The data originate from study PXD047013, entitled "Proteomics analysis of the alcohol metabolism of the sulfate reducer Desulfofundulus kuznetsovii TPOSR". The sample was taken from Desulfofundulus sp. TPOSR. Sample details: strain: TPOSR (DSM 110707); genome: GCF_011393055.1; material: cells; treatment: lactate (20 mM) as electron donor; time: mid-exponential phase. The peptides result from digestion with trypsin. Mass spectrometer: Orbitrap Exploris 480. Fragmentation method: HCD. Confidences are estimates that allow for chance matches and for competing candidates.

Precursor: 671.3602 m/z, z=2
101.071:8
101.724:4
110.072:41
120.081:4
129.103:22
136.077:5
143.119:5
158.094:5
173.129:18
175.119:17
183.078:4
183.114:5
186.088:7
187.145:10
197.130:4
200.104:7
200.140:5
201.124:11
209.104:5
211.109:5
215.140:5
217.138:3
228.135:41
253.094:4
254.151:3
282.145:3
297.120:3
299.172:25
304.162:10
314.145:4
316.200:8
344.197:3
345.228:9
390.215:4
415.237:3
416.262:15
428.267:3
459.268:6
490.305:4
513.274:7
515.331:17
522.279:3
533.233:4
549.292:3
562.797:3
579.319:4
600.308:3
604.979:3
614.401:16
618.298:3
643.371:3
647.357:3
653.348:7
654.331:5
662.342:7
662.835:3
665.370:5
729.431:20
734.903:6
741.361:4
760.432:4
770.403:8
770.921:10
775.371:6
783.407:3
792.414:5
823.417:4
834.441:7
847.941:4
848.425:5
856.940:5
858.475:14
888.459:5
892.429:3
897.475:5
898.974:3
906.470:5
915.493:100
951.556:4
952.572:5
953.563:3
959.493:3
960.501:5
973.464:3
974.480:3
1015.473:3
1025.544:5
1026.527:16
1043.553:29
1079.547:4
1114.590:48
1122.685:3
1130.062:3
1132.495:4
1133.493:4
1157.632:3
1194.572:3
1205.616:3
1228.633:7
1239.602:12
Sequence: LNAQGEDVVAGIR
Conf.: 0.50
Competing matches: INAQGEDVVAGIR 0.50
Neutral mass: 1340.706 Da
Marked peaks (first sequence): 101.071 (imm. Q) | 158.094 (y1-NH3+) | 175.119 (y1+) | 186.088 (int(NA)) | 200.104 (int(AQ)) | 200.140 (a2+) | 211.109 (b2-NH3+) | 228.135 (b2+) | 282.145 (b3-NH3+) | 299.172 (b3+) | 314.145 (int(NAQ)) | 345.228 (y3+) | 416.262 (y4+) | 513.274 (y10-H2O++) | 515.331 (y5+) | 522.279 (y10++) | 614.401 (y6+) | 729.431 (y7+) | 858.475 (y8+) | 897.475 (y9-H2O+) | 915.493 (y9+) | 1025.544 (y10-H2O+) | 1026.527 (y10-NH3+) | 1043.553 (y10+) | 1114.590 (y11+) | 1228.633 (y12+)